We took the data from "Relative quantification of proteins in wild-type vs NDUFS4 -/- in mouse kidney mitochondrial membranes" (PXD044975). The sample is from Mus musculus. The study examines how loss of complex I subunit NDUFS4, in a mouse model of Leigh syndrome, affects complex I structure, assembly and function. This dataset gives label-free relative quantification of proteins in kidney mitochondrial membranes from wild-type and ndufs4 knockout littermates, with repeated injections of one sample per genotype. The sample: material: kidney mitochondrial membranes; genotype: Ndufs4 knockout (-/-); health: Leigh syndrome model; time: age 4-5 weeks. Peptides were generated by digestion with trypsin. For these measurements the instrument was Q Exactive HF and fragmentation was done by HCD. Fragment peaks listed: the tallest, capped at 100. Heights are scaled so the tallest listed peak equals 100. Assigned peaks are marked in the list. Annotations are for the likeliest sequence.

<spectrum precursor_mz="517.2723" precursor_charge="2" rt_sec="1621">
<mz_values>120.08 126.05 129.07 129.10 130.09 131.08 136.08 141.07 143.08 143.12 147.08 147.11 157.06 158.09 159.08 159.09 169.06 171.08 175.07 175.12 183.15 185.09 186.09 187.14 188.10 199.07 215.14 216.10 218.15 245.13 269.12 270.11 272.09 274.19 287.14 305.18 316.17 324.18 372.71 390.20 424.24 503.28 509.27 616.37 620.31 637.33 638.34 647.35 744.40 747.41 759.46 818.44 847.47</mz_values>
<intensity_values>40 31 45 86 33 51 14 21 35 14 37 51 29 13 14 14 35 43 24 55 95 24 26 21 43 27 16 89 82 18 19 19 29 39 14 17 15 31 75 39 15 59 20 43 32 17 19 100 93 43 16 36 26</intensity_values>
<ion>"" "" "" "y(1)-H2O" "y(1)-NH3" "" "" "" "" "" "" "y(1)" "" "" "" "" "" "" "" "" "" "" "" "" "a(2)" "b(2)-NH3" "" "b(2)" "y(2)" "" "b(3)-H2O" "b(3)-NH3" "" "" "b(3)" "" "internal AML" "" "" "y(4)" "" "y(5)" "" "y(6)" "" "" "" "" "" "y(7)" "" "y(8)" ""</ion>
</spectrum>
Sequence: NTAMLLGDAK [firm]
Molecular formula: C43H76N12O15S
Precursor error: +2.6 ppm
Backbone bonds with an ion: 7 of 9
Source protein: NAD(P) transhydrogenase, mitochondrial (Nnt, Q61941)
Residues: 1061-1070
Species: Mus musculus
Termini: one end was not made by the enzyme